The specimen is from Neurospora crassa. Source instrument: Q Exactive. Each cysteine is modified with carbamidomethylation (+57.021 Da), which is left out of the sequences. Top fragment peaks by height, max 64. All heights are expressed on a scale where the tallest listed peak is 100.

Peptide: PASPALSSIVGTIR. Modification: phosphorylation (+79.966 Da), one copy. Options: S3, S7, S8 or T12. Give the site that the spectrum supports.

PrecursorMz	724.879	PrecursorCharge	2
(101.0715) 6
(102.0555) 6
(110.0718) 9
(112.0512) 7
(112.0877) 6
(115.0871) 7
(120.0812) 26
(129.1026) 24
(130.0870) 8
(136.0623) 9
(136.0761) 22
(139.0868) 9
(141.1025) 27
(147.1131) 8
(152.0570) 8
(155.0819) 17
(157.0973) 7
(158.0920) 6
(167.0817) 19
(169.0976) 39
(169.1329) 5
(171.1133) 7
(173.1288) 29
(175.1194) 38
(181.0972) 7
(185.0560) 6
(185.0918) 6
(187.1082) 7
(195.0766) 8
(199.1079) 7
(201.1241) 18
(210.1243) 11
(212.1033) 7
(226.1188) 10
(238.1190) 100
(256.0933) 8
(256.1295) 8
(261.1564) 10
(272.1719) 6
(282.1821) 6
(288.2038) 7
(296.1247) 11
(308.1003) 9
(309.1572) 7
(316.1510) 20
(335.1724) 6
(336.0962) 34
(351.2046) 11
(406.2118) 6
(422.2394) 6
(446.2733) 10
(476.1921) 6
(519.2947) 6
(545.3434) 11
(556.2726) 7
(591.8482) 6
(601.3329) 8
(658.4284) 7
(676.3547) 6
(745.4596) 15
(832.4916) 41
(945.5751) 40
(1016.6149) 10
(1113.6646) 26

Checked against b3 at 336.0962, y8 at 832.4916 and y9 at 945.5751: S3 fits, no fit for S7. ion(s): b3 at 336.0962, y8 at 832.4916 and y9 at 945.5751 | fits: S3 | does not fit: S8. The signal assigned to b3 at 336.0962, y8 at 832.4916 and y9 at 945.5751 is compatible with S3 and not with T12. The location is S3: PAS[Phospho]PALSSIVGTIR.

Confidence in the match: almost certain, 99%
Fragment matches: b3-98 238.1190, y8 832.4916, y9 945.5751, b2 169.0976, y1 175.1194, b3 336.0962, internal-LS-28 173.1288, a2 141.1025, y11 1113.6646, internal-VG-28 129.1026, internal-LS 201.1241, y7 745.4596, y5 545.3434, y4 446.2733, y10 1016.6149, a3 308.1003, y2 288.2038, internal-VG 157.0973, y6 658.4284, internal-PAL 282.1821, y12-98^2+ 591.8482, y13^2+ 676.3547, b4-98 335.1724, b5-98 406.2118, b6-98 519.2947, y1-17 158.0920, immonium R-17 112.0877